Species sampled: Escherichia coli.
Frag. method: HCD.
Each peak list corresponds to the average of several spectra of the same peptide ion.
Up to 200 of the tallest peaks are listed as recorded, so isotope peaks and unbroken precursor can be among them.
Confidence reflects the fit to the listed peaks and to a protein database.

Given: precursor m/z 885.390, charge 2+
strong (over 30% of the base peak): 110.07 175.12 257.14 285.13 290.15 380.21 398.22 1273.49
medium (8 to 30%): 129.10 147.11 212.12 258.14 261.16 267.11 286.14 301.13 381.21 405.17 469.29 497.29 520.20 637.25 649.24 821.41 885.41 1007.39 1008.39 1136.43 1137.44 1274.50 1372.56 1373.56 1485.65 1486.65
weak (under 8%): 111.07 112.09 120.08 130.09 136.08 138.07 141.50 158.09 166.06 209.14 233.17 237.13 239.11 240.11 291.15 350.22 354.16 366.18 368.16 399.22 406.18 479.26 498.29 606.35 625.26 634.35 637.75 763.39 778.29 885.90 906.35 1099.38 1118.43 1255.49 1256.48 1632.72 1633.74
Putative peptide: HFLVHETQEEDDDR
Assignment confidence: 0.99
PTMs: none; Molecular formula: C74H108N22O29; Share of listed intensity explained: 88%; Protein's organism: Escherichia coli; Order taken from the database: none
Explained peaks:
  285.13 b2
  110.07 imm H
  257.14 a2
  380.21 b3-H2O
  290.15 y2
  1273.49 y10
  175.12 y1
  398.22 b3
  1007.39 y8
  1136.43 y9
  405.17 y3
  1372.56 y11
  1274.50 y10 M+1
  1485.65 y12
  497.29 b4
  267.11 internal HE
  1486.65 y12 M+1
  381.21 b3-H2O M+1
  1373.56 y11 M+1
  637.25 y10²⁺
  1137.44 y9 M+1
  286.14 b2 M+1
  261.16 internal FL
  469.29 a4
  649.24 y5
  1008.39 y8 M+1
  258.14 a2 M+1
  520.20 y4
  237.13 internal VH
  233.17 internal FL-CO
  350.22 internal LVH
  906.35 y7
  1118.43 y9-H2O
  778.29 y6
  399.22 b3 M+1
  637.75 y10²⁺ M+1
  239.11 internal HE-CO
  120.08 imm F
  634.35 b5
  1632.72 y13
  158.09 y1-NH3
  366.18 internal VHE
  606.35 a5
  1633.74 y13 M+1
  1256.48 y10-H2O M+1
  291.15 y2 M+1
  763.39 b6
  1255.49 y10-H2O
  111.07 imm H M+1
  112.09 imm R-NH3
  479.26 internal LVHE
  498.29 b4 M+1
  368.16 internal HET
  209.14 internal VH-CO
  406.18 y3 M+1